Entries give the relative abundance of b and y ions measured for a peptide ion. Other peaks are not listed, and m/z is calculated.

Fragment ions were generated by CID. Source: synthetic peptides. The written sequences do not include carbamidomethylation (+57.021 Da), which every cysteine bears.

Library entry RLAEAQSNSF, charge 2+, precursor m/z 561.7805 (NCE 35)
166.086 37 y1
253.118 111 y2
270.192 12 b2
341.230 49 b3
367.161 25 y3
435.725 74 b8(2+)
454.193 99 y4
470.272 271 b4
479.241 999 b9(2+)
541.309 86 b5
582.252 49 y5
653.289 62 y6
669.368 284 b6
756.400 86 b7
782.332 37 y7
853.369 25 y8
870.443 197 b8
957.475 111 b9

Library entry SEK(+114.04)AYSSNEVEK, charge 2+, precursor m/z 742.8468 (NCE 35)
276.155 30 y2
375.224 60 y3
459.220 330 b3
478.222 30 y8(2+)
504.266 30 y4
530.257 280 b4
618.309 80 y5
634.810 999 y10(2+)
693.320 300 b5
699.331 20 y11(2+)
705.341 200 y6
780.352 80 b6
792.373 599 y7
867.384 30 b7
955.437 739 y8
981.427 10 b8
1026.474 639 y9
1110.470 60 b9
1209.538 90 b10
1268.612 30 y10
1338.581 80 b11

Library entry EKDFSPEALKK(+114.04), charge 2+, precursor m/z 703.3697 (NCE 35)
258.145 30 b2
261.156 160 y1
373.172 80 b3
389.251 220 y2
417.187 10 b7(2+)
502.335 240 y3
520.240 70 b4
573.372 150 y4
574.801 30 y9(2+)
607.272 100 b5
638.848 240 y10(2+)
799.467 999 y6
833.368 40 b7
886.499 440 y7
904.405 20 b8
1017.489 90 b9
1033.568 210 y8
1145.584 160 b10
1148.595 280 y9

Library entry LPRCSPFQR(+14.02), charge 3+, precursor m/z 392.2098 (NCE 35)
189.135 20 y1
281.161 320 y4(2+)
307.658 140 b5(2+)
317.193 140 y2
324.677 10 y5(2+)
356.184 250 b6(2+)
429.718 70 b7(2+)
464.262 120 y3
482.743 100 y7(2+)
493.747 20 b8(2+)
527.276 10 b4
531.269 999 y8(2+)
561.314 170 y4
614.308 120 b5

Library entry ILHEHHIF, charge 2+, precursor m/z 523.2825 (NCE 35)
166.086 10 y1
227.175 30 b2
279.170 110 y2
364.234 100 b3
384.201 539 b6(2+)
410.198 719 y6(2+)
416.229 100 y3
440.743 999 b7(2+)
466.741 270 y7(2+)
493.277 80 b4
553.288 80 y4
630.336 80 b5
682.331 90 y5
767.395 350 b6
819.390 140 y6
880.479 20 b7

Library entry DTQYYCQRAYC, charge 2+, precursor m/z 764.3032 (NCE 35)
342.112 519 y2
345.140 130 b3
413.149 80 y3
508.204 250 b4
558.232 20 b8(2+)
569.250 320 y4
592.237 20 y8(2+)
593.751 190 b9(2+)
656.266 420 y9(2+)
671.267 320 b5
675.283 649 b10(2+)
697.309 260 y5
706.790 30 y10(2+)
831.298 120 b6
857.339 589 y6
959.356 170 b7
1020.403 589 y7
1115.458 300 b8
1183.466 370 y8
1186.495 719 b9
1349.558 999 b10

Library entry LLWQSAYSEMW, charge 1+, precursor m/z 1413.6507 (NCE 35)
541.313 20 b4
628.345 20 b5
699.382 90 b6
715.276 10 y5
786.313 30 y6
862.446 250 b7
873.345 60 y7
949.478 110 b8
1001.403 60 y8
1078.520 490 b9
1187.483 190 y9
1209.561 999 b10